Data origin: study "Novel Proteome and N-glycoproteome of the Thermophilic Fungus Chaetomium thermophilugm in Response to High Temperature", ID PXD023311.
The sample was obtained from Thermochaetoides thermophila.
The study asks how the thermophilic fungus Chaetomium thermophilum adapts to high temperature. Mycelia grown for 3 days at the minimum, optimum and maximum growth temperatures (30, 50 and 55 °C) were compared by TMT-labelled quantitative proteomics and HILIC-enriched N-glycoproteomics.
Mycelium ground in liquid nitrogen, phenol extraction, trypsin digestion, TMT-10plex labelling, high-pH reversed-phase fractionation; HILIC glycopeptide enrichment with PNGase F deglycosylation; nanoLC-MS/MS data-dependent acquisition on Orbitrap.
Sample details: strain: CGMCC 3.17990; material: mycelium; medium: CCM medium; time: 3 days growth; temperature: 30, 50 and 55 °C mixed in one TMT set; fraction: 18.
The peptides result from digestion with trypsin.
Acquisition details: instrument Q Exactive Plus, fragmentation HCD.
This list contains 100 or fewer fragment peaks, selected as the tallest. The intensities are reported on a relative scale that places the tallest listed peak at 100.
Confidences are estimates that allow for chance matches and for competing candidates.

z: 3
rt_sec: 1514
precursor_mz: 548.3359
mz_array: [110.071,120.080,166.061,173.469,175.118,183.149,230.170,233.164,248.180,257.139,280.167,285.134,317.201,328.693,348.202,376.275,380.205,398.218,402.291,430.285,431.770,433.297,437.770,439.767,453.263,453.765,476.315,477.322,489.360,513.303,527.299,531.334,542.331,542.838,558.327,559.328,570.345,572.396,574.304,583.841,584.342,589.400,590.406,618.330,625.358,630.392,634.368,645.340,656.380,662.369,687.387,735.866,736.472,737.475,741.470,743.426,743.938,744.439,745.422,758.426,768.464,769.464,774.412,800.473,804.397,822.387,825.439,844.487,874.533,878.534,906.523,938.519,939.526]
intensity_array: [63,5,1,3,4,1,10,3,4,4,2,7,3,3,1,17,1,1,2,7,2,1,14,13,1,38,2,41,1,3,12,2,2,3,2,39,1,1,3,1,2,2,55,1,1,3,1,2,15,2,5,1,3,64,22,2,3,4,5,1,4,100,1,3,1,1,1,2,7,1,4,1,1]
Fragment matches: 376.275 is y1 +K[TMT6plex], 477.322 is y2 +T, 590.406 is y3 +I, 737.475 is y4 +F, 874.533 is y5 +H, 437.770 is y5^2, 542.838 is y7^2 +PL, 317.201 is b1 +[TMT6plex]-S, 430.285 is b2 +I, 559.328 is b3 +E, 656.380 is b4 +P, 769.464 is b5 +L, 906.523 is b6 +H, 453.765 is b6^2, 527.299 is b7^2 +F, 583.841 is b8^2 +I, 634.368 is b9^2 +T, 572.396 is y3-18, 625.358 is b9-18^2, 402.291 is a2, 531.334 is a3, 741.470 is a5, 878.534 is a6, 542.331 is parent-18^3, 257.139 is internal HF-28, 285.134 is internal HF, 348.202 is internal PLH, 398.218 is internal LHF, 110.071 is immonium H, 120.080 is immonium F, 230.170 is intact tag, 584.342 is b8^2 13C
Ranked matches:
1. [TMT6plex]-SIEPLHFITK[TMT6plex], probability 99%
Mods: a TMT 6/10/11-plex tag on the N-terminus and a TMT 6/10/11-plex tag on K10
Formula: C72[13C]8H129N15[15N]2O19
Calculated mass: 1641.9860 Da
Matched intensity: 84%
Backbone bonds with an ion: 9 of 9
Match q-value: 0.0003
Source protein: Exocyst complex protein EXO70 (CTHT_0034090, G0S641)
Protein positions: 163-172
Measured neutral mass: 1641.986 Da